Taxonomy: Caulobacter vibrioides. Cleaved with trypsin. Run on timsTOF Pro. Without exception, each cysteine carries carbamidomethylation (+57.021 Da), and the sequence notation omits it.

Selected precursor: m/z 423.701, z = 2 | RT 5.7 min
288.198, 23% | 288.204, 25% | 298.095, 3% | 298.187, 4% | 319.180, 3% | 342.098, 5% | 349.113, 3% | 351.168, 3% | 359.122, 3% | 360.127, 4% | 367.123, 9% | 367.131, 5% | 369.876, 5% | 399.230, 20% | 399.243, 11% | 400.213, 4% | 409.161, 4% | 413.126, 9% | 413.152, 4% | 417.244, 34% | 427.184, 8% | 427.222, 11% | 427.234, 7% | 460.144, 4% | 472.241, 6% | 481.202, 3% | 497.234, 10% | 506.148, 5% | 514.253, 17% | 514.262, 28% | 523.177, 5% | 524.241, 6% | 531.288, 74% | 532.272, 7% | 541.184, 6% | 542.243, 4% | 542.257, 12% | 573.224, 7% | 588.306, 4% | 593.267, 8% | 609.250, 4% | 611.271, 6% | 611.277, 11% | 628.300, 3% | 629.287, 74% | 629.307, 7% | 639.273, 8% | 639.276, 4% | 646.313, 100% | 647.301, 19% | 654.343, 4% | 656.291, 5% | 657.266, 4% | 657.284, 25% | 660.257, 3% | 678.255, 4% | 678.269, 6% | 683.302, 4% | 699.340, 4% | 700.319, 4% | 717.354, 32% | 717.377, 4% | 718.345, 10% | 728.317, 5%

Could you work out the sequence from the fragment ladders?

In neutral form, the 2+ precursor at m/z 423.701 has a mass of 845.387 Da.

With water plus a proton (19.018) as the starting point, the y ladder from the C-terminus reads:
y2 288.204: +269.186 = tentatively L/I + R, order unknown
y3 417.244: +129.040 = E
y4 531.288: +114.044 = N
y5 646.313: +115.025 = D
y6 717.354: +71.041 = A
Intact peptide (MH+) less the final y ion: 129.04 = E

That gives EADNE{269.186}; these steps do not settle the rest.

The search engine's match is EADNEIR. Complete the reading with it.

269.186 Da is IR, whose residues add up to 269.185.
Its calculated mass is 845.388 Da, and the precursor gives 845.387.

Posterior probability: 99%
Peaks accounted for: 288.204: y2 | 359.122: DNE internal | 399.230: y3-H2O | 400.213: y3-NH3 | 413.126: b4-NH3 | 417.244: y3 | 514.262: y4-NH3 | 531.288: y4 | 541.184: b5-H2O | 628.300: y5-H2O | 629.287: y5-NH3 | 646.313: y5 | 699.340: y6-H2O | 700.319: y6-NH3 | 717.354: y6